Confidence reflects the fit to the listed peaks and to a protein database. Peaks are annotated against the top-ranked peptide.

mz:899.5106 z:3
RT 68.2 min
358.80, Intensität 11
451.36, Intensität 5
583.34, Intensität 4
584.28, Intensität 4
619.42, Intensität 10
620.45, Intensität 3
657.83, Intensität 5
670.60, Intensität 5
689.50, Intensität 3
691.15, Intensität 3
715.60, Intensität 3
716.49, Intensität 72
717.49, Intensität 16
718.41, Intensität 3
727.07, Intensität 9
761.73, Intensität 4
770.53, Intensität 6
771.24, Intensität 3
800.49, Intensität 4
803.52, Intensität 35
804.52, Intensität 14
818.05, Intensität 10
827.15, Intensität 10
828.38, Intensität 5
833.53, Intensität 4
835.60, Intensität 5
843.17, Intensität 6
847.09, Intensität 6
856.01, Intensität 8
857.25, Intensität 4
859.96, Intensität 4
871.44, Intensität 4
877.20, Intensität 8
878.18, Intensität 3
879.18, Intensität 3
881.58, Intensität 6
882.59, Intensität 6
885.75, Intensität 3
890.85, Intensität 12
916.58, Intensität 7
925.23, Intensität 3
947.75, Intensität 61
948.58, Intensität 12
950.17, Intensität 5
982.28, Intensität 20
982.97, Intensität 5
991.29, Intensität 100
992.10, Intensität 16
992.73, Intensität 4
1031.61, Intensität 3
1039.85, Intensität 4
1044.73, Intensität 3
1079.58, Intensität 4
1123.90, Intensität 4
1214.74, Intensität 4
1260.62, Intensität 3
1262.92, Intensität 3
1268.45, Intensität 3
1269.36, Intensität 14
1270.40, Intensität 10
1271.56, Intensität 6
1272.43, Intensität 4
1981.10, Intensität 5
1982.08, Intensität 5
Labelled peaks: b_15^2 at 991.29, y_4 at 716.49, b_14^2 at 947.75, y_5 at 803.52, b_15-H2O^2 at 982.28, y_4+i at 717.49, y_5+i at 804.52, b_13^2 at 890.85, y_4^2 at 358.80, b_12^2 at 827.15, y_3 at 619.42, b_12-H2O^2 at 818.05, b_10^2 at 727.07, y_6 at 916.58, b_11^2 at 770.53, y_1 at 451.36, b_15+i at 1982.08, b_15 at 1981.10, b_18^2 at 1123.90, b_16^2 at 1039.85, y_12-H2O^2 at 800.49, b_7 at 1079.58, b_3 at 689.50, y_7 at 1044.73, y_3+i at 620.45
ID: [+304.2071]-RLDSESSPYLSLQISPPAK[+304.2071]
Estimated confidence: confident
Close rivals: none in contention
Theoretical neutral mass: 2695.5042 Da | Bond coverage: 10 of 18 | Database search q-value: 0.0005 | Measured neutral mass: 2695.510 Da

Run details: Source species: Homo sapiens. Conditions of this sample: material: retina (macular punch inferior to fovea); mixed in multiplex: post-mortem interval 12 h and 18 h, 7 donors; fraction: high pH fraction 30% acetonitrile. Digested with trypsin. These are CID spectra acquired on Orbitrap Eclipse. Fragment tolerance: 0.5 m/z.